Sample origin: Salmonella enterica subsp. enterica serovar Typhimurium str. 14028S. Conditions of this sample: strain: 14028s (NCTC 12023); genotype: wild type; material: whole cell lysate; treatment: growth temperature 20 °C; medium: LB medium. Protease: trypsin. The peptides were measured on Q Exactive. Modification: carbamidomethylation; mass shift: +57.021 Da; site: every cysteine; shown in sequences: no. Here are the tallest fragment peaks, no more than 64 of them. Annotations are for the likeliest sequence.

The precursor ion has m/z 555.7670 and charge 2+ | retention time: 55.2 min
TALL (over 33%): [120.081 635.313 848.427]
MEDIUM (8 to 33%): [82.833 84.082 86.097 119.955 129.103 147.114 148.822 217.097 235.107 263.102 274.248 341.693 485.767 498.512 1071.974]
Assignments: 147.114 [y1 +K]; 635.313 [y6]; 848.427 [y8 +NV]; 263.102 [b2 +FD]; 129.103 [y1-H2O]; 235.107 [a2]; 84.082 [Imm-K-NH3]; 120.081 [Imm-F]
Call: FDNVMNTAAK
ID confidence: 90%
Modifications: none | Formula: C47H75N13O16S | Calculated monoisotopic mass: 1109.5175 Da | Precursor error: +1.7 ppm | Intensity explained: 67% | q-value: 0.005 | Order taken from the database: F1-D2, N3-V4, M5-A9